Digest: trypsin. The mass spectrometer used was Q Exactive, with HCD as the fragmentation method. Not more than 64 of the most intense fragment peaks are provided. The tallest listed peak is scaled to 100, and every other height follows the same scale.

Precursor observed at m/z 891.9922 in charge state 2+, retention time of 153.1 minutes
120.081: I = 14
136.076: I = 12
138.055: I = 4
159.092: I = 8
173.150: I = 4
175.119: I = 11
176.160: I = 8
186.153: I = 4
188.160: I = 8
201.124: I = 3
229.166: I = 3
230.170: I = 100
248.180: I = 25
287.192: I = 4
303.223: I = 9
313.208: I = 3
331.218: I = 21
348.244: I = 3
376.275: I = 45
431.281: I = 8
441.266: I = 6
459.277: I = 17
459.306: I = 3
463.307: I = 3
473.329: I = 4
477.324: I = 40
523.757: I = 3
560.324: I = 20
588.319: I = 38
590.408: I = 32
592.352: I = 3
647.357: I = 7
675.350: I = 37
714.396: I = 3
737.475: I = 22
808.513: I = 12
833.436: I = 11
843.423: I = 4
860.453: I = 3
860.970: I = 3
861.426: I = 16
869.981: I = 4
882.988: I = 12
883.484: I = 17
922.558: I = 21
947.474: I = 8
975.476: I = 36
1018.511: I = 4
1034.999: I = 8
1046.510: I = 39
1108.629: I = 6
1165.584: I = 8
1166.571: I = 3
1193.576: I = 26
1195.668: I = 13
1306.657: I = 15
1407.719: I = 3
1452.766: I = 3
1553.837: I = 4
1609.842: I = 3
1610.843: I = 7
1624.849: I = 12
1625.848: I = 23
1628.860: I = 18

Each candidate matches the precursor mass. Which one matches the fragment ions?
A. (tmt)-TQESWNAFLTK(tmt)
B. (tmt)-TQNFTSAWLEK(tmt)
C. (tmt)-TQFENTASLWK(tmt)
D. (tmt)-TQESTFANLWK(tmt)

A, that is, (tmt)-TQESWNAFLTK(tmt). b and y ions that find a matching peak: 19 for A, 6 for B, 5 for C and 9 for D.

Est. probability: 99%
Ion assignments: Imm-F (120.08), Imm-W (159.09), intact tag (230.17), a(1)+ (303.22), b(1)+ (331.22), y(1)+ (376.28), a(2)+ (431.28), b(2)-H2O+ (441.27), b(2)+ (459.28), y(2)-H2O+ (459.31), y(2)+ (477.32), a(3)+ (560.32), b(3)+ (588.32), y(3)+ (590.41), a(4)+ (647.36), b(4)+ (675.35), y(4)+ (737.48), y(5)+ (808.51), a(5)+ (833.44), b(5)-H2O+ (843.42), b(5)+ (861.43), p-H2O++ (882.99), p-NH3++ (883.48), y(6)+ (922.56), a(6)+ (947.47), b(6)+ (975.48), a(7)+ (1018.51), b(7)+ (1046.51), y(7)+ (1108.63), a(8)+ (1165.58), b(8)+ (1193.58), y(8)+ (1195.67), b(9)+ (1306.66), b(10)+ (1407.72), y(10)+ (1452.77)